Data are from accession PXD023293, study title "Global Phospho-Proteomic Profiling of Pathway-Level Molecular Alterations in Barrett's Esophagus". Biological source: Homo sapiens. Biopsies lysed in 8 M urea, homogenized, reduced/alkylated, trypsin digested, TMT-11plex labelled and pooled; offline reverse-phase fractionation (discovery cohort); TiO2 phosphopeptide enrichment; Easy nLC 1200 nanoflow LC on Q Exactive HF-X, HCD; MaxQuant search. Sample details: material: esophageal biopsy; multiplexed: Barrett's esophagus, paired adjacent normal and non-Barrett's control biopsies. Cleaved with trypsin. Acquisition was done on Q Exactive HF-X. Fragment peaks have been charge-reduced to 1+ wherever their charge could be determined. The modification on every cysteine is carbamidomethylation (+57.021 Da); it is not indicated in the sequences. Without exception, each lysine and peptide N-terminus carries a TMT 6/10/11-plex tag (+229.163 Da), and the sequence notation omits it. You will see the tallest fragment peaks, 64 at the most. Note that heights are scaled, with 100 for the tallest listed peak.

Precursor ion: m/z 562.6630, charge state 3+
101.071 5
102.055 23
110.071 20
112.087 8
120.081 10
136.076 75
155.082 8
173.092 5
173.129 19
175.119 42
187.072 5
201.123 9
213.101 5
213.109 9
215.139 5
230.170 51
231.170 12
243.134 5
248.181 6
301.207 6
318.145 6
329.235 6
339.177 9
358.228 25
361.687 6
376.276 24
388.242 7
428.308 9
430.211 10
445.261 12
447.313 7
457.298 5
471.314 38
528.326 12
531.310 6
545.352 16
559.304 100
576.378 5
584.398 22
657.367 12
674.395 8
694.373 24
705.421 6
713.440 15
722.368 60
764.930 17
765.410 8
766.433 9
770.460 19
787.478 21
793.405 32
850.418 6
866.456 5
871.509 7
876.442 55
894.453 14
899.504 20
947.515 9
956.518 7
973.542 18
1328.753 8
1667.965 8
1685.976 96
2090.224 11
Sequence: QLLEGELETLRR - very high
Modified residues: only the fixed ones | Mass error: -0.2 ppm | Intensity explained: 41% | Backbone bonds with an ion: 9 of 11 | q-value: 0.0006 | Organism: Homo sapiens | Neutral mass: 1684.967 Da | Residues the ladder does not order: T9-R11
Annotation: 101.071 imm(Q) | 102.055 imm(E) | 112.087 imm(R-NH3) | 175.119 y1 | 230.170 cleaved tag | 358.228 b1 | 471.314 b2 | 528.326 y4-NH3 | 545.352 y4 | 584.398 b3 | 657.367 y5-NH3 | 674.395 y5 | 713.440 b4 | 770.460 b5 | 787.478 y6 | 871.509 a6 | 899.504 b6 | 956.518 y8-NH3 | 973.542 y8 | 1328.753 y11 | 1685.976 prec